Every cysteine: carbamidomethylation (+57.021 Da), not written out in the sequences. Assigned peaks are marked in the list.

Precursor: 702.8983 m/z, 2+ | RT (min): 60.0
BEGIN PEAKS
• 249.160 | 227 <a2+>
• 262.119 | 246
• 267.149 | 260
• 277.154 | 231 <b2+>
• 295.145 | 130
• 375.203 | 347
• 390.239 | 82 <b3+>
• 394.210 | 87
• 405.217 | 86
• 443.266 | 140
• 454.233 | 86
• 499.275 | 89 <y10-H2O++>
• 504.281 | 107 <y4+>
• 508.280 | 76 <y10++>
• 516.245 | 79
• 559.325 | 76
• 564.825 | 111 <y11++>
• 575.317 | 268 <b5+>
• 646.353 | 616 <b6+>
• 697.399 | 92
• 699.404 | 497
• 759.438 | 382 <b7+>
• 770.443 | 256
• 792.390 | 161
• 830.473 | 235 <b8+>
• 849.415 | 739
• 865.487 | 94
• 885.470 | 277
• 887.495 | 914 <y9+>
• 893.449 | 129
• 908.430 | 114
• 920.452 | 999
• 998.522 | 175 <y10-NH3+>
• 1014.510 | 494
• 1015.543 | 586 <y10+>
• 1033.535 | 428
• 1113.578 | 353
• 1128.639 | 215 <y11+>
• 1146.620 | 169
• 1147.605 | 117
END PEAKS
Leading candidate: LYLQGALAASEIR
Assignment confidence: 99%
Monoisotopic mass: 1403.7773 Da
Share of listed intensity explained: 40%
Bond coverage: 8 of 12
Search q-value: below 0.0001
Residues the ladder does not order: L1-Y2, S10-R13

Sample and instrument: Sample from Adineta vaga. Recorded for this sample: material: whole animal soluble protein extract. Enzymatic digestion was performed using trypsin. Instrument of acquisition: timsTOF Pro.